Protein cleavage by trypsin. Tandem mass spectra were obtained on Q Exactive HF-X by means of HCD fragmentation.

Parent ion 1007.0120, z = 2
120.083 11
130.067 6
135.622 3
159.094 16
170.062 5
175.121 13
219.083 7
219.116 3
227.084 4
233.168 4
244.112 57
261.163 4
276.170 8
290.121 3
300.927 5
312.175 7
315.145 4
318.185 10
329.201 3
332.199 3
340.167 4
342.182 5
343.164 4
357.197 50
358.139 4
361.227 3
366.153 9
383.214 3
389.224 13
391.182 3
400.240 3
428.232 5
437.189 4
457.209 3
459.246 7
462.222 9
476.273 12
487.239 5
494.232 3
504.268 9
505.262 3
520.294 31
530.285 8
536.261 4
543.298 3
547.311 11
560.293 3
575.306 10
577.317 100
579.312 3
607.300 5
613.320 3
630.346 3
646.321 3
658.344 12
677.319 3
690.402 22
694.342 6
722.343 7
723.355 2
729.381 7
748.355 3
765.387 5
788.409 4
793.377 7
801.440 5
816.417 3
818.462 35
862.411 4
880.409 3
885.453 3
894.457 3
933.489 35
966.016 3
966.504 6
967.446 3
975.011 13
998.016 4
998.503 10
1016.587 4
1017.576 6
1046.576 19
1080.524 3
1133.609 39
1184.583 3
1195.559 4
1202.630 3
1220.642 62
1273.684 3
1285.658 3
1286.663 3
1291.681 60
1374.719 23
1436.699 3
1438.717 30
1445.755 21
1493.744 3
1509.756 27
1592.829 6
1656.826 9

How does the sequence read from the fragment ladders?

The precursor appears at m/z 1007.0120 with charge 2+; its neutral mass is 2012.009 Da.

y ladder (C-terminus first), start = water + proton (19.018):
y1 175.121: +156.103 = R
y2 276.170: +101.049 = T
y4 520.294: +244.124 = possibly F + P, or L/I + M (order not shown)
y5 577.317: +57.023 = G
y6 690.402: +113.085 = L/I
y7 818.462: +128.060 = Q
y8 933.489: +115.027 = D
y9 1046.576: +113.087 = L/I
y10 1133.609: +87.033 = S
y11 1220.642: +87.033 = S
y12 1291.681: +71.039 = A
y13 1438.717: +147.036 = M(+15.99)
y14 1509.756: +71.039 = A
y15 1656.826: +147.070 = F
From the last y ion to the intact peptide (MH+): 356.19 = a stretch of undetermined residues

Starting from a proton (1.007), the b series reads from the N-terminus:
b2 244.112: +243.105 = possibly D + K, or D + Q, or E + N, or G + W (order not shown)
b3 357.197: +113.085 = L/I
b4 504.268: +147.071 = F
b5 575.306: +71.038 = A
b6 722.343: +147.037 = M(+15.99)
b7 793.377: +71.034 = A
b8 880.409: +87.032 = S
b9 967.446: +87.037 = S
b10 1080.524: +113.078 = L/I
b11 1195.559: +115.035 = D
b13 1436.699: +241.140 = possibly L/I + Q (order not shown)

So far the sequence reads [243.105 Da]LFAM[Oxidation]ASSLDQLG[244.124 Da]TR, with masses in place of the unread parts. L = Leu or Ile.

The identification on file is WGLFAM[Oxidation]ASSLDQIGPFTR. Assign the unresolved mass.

Gap 243.105 -> WG (243.101)
Gap 244.124 -> PF (244.121)
Peptide mass: 2011.983 Da (calculated).

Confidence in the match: 99%
Fragment ions:
175.121,y1
276.170,y2
520.294,y4
577.317,y5
690.402,y6
818.462,y7
933.489,y8
1046.576,y9
1133.609,y10
1220.642,y11
1291.681,y12
1438.717,y13
1509.756,y14
1656.826,y15
885.453,y16^2+
244.112,b2
357.197,b3
504.268,b4
575.306,b5
722.343,b6
793.377,b7
880.409,b8
967.446,b9
1080.524,b10
1195.559,b11
1436.699,b13
560.293,y5-17
801.440,y7-17
1202.630,y11-18
1374.719,y13-64
1445.755,y14-64
1592.829,y15-64
658.344,b6-64
729.381,b7-64
816.417,b8-64
329.201,a3
476.273,a4
547.311,a5
694.342,a6
765.387,a7
975.011,parent-64^2+
998.503,parent-17^2+
219.083,internal-AM[Oxidation]
219.116,internal-FA
233.168,internal-LF-28
261.163,internal-LF
290.121,internal-AM[Oxidation]A
318.185,internal-GLF
332.199,internal-LFA
366.153,internal-FAM[Oxidation]
389.224,internal-GLFA
437.189,internal-FAM[Oxidation]A
120.083,Imm-F
159.094,Imm-W